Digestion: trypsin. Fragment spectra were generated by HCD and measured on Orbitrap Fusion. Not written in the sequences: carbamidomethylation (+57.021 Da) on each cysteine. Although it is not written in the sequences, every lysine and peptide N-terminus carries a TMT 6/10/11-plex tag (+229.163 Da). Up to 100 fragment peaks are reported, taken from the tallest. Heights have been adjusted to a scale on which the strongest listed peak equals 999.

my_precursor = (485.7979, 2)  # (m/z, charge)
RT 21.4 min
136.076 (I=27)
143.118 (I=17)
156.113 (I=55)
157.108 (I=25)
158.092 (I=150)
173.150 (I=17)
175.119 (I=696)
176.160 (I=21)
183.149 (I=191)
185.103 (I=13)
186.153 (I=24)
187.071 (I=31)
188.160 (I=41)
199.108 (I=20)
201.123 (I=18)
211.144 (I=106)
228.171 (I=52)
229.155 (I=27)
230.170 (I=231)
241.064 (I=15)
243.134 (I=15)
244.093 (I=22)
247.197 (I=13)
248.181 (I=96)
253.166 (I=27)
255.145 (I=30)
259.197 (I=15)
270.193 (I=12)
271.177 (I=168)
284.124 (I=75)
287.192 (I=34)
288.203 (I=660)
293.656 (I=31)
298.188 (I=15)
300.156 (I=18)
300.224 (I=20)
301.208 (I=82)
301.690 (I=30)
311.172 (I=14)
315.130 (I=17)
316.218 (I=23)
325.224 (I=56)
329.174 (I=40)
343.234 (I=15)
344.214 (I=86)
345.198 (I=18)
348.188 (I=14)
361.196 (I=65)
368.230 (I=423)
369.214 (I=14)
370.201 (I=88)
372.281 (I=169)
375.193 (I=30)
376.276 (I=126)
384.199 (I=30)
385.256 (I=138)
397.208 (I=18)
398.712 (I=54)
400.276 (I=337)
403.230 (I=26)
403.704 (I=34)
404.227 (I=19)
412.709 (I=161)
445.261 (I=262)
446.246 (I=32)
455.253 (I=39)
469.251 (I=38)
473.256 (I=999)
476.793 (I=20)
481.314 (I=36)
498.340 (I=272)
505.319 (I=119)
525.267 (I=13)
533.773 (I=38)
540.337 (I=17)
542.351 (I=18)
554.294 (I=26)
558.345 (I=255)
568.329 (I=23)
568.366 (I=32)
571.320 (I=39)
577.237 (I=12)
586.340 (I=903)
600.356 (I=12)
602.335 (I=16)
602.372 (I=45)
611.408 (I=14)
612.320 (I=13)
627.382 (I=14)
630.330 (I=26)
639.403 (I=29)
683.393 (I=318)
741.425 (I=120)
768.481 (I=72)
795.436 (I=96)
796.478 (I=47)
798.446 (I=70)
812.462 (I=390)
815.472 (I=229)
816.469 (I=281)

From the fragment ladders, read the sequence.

Since the precursor at m/z 485.7979 has charge 2+, its neutral mass is 969.581 Da.

y-ion series, C-terminus onward, starting at 19.018 (water plus a proton):
y1 175.119: +156.101 = R
y2 288.203: +113.084 = L/I
y3 385.256: +97.053 = P
y4 498.340: +113.084 = L/I
y5 627.382: +129.042 = E
Going from the last y ion to the whole peptide (MH+): 343.21 = maybe N, or G + G, after taking off the terminal +229.16

Reading the b ions from the N-terminus, with a proton (1.007) as the start:
b1 287.192: +286.185 = G with the terminal +229.16
b2 344.214: +57.022 = G
b3 473.256: +129.042 = E
b4 586.340: +113.084 = L/I
b5 683.393: +97.053 = P
b6 796.478: +113.085 = L/I
What remains between the final b ion and the whole peptide (MH+, less water)? 156.10 = R

The matched peptide reads GGELPLR and has a calculated mass of 969.581 Da. These steps cannot tell L from I.

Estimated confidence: 0.98
Identified fragments: 157.108 [y1-H2O] | 158.092 [y1-NH3] | 175.119 [y1] | 183.149 [internal LP-CO] | 187.071 [internal GE] | 211.144 [internal LP] | 230.170 [cleaved tag] | 243.134 [internal EL] | 259.197 [a1] | 270.193 [y2-H2O] | 271.177 [y2-NH3] | 287.192 [b1] | 288.203 [y2] | 300.156 [internal GEL] | 316.218 [a2] | 344.214 [b2] | 368.230 [y3-NH3] | 385.256 [y3] | 397.208 [internal GELP] | 445.261 [a3] | 473.256 [b3] | 476.793 [precursor-H2O^2+] | 481.314 [y4-NH3] | 498.340 [y4] | 558.345 [a4] | 568.329 [b4-H2O] | 586.340 [b4] | 627.382 [y5] | 683.393 [b5] | 768.481 [a6] | 796.478 [b6]